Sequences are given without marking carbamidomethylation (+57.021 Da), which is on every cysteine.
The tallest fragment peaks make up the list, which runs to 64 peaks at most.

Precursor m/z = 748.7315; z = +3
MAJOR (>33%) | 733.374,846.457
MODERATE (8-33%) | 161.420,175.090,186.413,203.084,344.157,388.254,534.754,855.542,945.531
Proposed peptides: {"AMLEDIAVLTGGQVITEDAGLK": "60%"}
Neutral mass: 2243.173 Da
Peak assignments: 175.090 a2 | 203.084 b2 | 344.157 int. TGGQ | 388.254 y4 | 733.374 y7 | 846.457 y8 | 945.531 y9

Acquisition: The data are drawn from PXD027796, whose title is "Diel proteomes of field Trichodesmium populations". Conditions of this sample: organism: Trichodesmium; material: colonies of mixed morphology; setting: open ocean surface, subtropical Atlantic; extract: SDS protein extract, tryptic digest. Protease used: trypsin. For these measurements the instrument was Q Exactive HF.